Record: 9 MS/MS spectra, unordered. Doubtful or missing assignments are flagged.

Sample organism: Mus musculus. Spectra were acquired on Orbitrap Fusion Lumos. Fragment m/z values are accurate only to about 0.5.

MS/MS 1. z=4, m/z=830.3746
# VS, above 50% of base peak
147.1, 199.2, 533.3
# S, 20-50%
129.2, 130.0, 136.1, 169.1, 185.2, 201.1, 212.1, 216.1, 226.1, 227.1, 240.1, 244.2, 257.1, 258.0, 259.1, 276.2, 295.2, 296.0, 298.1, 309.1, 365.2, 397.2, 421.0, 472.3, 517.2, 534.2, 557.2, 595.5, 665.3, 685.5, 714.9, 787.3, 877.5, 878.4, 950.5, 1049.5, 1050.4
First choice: no confident match
Precursor neutral mass: 3317.469 Da

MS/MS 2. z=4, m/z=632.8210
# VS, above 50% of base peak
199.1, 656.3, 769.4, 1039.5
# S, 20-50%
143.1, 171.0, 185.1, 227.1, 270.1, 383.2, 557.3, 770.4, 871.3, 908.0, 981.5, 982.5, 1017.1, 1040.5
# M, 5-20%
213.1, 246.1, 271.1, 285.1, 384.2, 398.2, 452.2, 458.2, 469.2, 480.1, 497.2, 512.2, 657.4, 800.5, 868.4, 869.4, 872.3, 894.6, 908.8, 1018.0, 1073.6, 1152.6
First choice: not identified
Precursor neutral mass: 2527.255 Da

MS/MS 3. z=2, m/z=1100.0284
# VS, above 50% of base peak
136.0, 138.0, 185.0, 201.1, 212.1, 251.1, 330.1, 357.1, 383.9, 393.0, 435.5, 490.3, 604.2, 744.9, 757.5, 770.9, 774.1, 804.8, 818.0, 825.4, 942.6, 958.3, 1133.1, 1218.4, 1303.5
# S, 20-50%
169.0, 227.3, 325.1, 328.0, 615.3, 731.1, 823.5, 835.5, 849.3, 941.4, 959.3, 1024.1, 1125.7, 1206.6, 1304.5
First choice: none found
Precursor neutral mass: 2198.042 Da

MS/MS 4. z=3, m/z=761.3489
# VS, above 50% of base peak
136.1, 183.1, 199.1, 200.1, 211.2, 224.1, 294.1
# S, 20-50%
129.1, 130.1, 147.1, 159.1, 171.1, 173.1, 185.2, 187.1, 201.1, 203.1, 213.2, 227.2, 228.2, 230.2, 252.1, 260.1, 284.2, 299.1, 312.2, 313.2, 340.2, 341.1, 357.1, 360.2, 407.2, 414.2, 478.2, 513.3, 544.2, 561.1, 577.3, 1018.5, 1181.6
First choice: unidentified
Precursor neutral mass: 2281.025 Da

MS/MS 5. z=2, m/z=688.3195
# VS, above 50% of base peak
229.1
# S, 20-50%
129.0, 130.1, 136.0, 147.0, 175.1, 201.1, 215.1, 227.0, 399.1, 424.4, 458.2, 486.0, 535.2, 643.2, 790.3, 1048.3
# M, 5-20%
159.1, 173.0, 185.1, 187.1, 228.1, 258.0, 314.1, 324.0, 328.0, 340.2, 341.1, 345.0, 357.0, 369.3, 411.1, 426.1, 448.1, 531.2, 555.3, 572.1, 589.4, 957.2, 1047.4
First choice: EVVKVSM(+15.99)MQT(+79.97)K
Conf.: 55%
Alternatives: EVVKVSMM(+15.99)QT(+79.97)K (20%); EVVKVS(+79.97)M(+15.99)MQTK (20%)
Precursor neutral mass: 1374.624 Da
Assigned peaks, taking the likeliest candidate: 129.0 (y1-H2O), 130.1 (y1-NH3), 147.0 (y1), 201.1 (a2), 229.1 (b2), 328.0 (y2 or b3), 411.1 (y6++), 555.3 (b5), 1048.3 (y8)

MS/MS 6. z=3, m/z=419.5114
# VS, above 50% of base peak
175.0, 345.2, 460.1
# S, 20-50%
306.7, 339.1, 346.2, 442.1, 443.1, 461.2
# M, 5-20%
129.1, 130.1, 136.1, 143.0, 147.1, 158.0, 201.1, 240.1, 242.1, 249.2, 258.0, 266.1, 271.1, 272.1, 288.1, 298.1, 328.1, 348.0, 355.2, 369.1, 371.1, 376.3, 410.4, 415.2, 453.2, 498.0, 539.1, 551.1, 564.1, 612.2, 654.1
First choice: (+42.01)-KNHS(+79.97)KPST(+79.97)R
Conf.: 90%
Alternatives: (+42.01)-KNHS(+79.97)KPS(+79.97)TR (5%)
Error: +1.0 ppm | Explained intensity: 23% | Precursor neutral mass: 1255.512 Da | Residues whose order the peaks leave open: K1-T8
Assigned peaks, taking the likeliest candidate: 143.0 (a1 or b2++), 175.0 (y1), 345.2 (y3-H3PO4), 442.1 (b7-H2O++ or y4-H3PO4)

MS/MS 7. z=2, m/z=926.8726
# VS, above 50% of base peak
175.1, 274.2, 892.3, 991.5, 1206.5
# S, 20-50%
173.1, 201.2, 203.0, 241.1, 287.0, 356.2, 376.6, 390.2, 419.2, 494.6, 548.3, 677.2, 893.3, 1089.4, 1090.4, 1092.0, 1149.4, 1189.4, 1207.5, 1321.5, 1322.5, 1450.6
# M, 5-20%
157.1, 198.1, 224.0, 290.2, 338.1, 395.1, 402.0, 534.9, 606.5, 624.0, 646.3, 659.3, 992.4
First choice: unknown
Precursor neutral mass: 1851.731 Da

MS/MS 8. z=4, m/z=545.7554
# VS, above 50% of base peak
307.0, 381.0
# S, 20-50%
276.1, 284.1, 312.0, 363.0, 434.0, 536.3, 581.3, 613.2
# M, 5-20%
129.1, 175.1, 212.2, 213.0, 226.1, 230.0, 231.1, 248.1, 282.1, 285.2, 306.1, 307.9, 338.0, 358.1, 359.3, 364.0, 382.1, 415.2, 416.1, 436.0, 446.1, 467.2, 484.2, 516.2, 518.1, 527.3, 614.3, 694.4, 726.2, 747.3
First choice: unassigned
Precursor neutral mass: 2178.992 Da

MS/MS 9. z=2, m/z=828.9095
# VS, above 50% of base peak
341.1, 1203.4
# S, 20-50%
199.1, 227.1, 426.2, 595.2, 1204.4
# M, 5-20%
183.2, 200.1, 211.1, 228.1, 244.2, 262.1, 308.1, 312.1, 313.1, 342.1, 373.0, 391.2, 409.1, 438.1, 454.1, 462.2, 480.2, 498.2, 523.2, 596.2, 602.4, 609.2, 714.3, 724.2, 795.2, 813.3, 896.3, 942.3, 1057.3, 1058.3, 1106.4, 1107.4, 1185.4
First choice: unidentified
Precursor neutral mass: 1655.804 Da